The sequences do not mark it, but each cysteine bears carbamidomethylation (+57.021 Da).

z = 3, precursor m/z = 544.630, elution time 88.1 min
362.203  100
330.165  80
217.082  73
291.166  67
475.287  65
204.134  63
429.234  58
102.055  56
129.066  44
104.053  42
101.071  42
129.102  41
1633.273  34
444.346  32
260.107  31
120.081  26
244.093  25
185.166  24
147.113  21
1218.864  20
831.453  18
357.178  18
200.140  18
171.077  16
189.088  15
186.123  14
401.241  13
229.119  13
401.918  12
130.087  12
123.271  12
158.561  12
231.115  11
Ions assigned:
imm Q 101.071
imm E 102.055
imm M 104.053
y1-H2O 129.102
y1-NH3 130.087
y1 147.113
y2-H2O 186.123
a2 189.088
y2 204.134
b2 217.082
int(DL) 229.119
int(VM) 231.115
int(EN) 244.093
int(MQ) 260.107
y3 291.166
b3 330.165
int(IEN) 357.178
y4 362.203
a4 401.241
b4 429.234
y5 475.287
y8 831.453
Proposed sequence: TDLVMQIENLIASGK (99%)
Modifications: none | Molecular formula: C70H122N18O24S | Explained intensity: 78% | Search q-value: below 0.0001 | Protein: CobW C-terminal domain-containing protein (HMPREF9195_02029, A0AA87TE72) | Neutral mass: 1630.868 Da

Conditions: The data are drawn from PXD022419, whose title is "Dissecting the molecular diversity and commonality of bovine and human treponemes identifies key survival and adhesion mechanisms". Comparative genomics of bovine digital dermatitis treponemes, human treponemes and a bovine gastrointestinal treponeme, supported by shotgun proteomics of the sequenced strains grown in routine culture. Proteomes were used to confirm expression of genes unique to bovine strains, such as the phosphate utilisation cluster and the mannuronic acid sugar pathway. Conditions of this sample: material: cell pellet. The proteins had been digested by trypsin. MS used: Q Exactive.